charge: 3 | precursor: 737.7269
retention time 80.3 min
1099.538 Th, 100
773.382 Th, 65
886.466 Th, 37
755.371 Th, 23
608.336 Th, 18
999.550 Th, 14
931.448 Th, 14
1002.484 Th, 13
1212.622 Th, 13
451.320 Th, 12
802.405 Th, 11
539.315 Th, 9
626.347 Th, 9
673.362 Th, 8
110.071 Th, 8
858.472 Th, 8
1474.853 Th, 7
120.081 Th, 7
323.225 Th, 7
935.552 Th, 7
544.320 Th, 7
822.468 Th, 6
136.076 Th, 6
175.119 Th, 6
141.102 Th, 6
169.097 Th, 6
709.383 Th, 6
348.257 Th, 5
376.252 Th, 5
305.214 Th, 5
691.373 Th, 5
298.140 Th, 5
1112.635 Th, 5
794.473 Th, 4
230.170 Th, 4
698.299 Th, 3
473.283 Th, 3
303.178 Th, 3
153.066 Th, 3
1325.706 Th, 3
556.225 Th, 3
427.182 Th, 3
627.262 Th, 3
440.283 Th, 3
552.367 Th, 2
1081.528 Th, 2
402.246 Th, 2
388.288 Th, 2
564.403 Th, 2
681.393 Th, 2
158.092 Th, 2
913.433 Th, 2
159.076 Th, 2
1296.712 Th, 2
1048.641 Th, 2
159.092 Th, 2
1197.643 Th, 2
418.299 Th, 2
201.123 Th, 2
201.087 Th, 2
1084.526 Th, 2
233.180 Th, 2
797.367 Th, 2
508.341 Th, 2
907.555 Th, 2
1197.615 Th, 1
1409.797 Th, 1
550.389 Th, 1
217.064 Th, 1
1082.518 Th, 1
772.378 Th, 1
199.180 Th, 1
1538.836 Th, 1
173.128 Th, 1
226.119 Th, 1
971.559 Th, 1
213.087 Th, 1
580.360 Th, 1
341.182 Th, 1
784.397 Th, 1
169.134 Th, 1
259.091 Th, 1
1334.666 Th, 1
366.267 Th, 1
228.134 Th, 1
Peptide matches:
- (+304.21)-AYSM(+15.99)ILLPAEEEAAVGAR | 99%
Modifications: a TMTpro tag on the N-terminus and oxidation on M4
Formula: C91[13C]7H160N22[15N]2O31S
Mass error: +0.5 ppm
Bond coverage: 16 of 17
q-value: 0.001
Neutral mass: 2210.159 Da
Order taken from the database: G16-A17
Ion assignments: imm. Y 136.076; int. PA-CO 141.102; y1-NH3 158.092; int. PA 169.097; y1 175.119; int. AE 201.087; int. AVG 228.134; int. EE 259.091; int. PAE 298.140; y3 303.178; intact tag 305.214; a1 348.257; b1 376.252; y4 402.246; int. PAEE 427.182; y5 473.283; b2 539.315; y6 544.320; int. PAEEE 556.225; b3-H2O 608.336; b3 626.347; int. PAEEEA 627.262; y7 673.362; b4-CH4SO 709.383; b4-H2O 755.371; b4 773.382; y8-H2O 784.397; y8 802.405; b5-CH4SO 822.468; a5 858.472; b5 886.466; y9-H2O 913.433; y9 931.448; b6-CH4SO 935.552; a6 971.559; b6 999.550; y10 1002.484; b7-CH4SO 1048.641; y11-H2O 1081.528; y11-NH3 1082.518; y11 1099.538; b7 1112.635; y12 1212.622; y13 1325.706

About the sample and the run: Sample source (organism): Rattus norvegicus. Recorded for this sample: material: hippocampus; time: young adult (8 weeks old at start); tmt mix: ethanol gavage and water gavage rats; fraction: 22. Digestion enzyme: trypsin. The experiment used Q Exactive HF as its mass spectrometer.